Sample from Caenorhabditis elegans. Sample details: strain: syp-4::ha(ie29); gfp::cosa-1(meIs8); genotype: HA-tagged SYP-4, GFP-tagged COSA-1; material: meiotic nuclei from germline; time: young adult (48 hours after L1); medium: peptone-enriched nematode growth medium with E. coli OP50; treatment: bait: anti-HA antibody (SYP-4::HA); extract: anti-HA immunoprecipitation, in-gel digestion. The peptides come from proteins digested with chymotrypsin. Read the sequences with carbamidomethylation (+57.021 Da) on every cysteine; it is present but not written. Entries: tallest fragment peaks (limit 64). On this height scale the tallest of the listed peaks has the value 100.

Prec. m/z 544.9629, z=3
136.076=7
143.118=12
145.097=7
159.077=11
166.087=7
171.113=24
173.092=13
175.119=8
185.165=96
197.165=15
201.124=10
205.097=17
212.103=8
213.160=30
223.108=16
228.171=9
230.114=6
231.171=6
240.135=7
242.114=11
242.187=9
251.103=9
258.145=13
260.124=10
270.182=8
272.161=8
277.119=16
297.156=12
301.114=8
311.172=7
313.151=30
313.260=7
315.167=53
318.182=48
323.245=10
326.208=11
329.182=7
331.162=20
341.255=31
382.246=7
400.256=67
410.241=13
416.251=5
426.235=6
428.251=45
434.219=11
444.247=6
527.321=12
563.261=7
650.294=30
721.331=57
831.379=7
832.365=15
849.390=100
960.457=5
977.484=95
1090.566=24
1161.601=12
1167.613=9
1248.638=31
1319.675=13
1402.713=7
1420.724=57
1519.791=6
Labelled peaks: 175.119 (y1 +R), 434.219 (y3 +CV), 563.261 (y4 +E), 650.294 (y5 +S), 721.331 (y6 +A), 849.390 (y7 +Q), 977.484 (y8 +K), 1090.566 (y9 +I), 1161.601 (y10 +A), 1248.638 (y11 +S), 1319.675 (y12 +A), 1420.724 (y13 +T), 1519.791 (y14 +V), 213.160 (b2 +LV), 831.379 (y7-H2O), 832.365 (y7-NH3), 960.457 (y8-NH3), 1402.713 (y13-H2O), 185.165 (a2), 145.097 (int(TA-CO)), 159.077 (int(AS)), 173.092 (int(TA)), 201.124 (int(VT)), 212.103 (int(ASA-H2O)), 230.114 (int(ASA)), 242.114 (int(TAS-H2O)), 242.187 (int(IK)), 260.124 (int(TAS)), 272.161 (int(VTA)), 331.162 (int(TASA)), 400.256 (int(SAIK))
Suggested sequence: LVTASAIKQASECVR [99%]
Modifications: only the fixed ones | Formula: C68H121N21O23S | Theoretical neutral mass: 1631.8665 Da | Error: +0.2 ppm | Bond coverage: 13 of 14 | Organism: Caenorhabditis elegans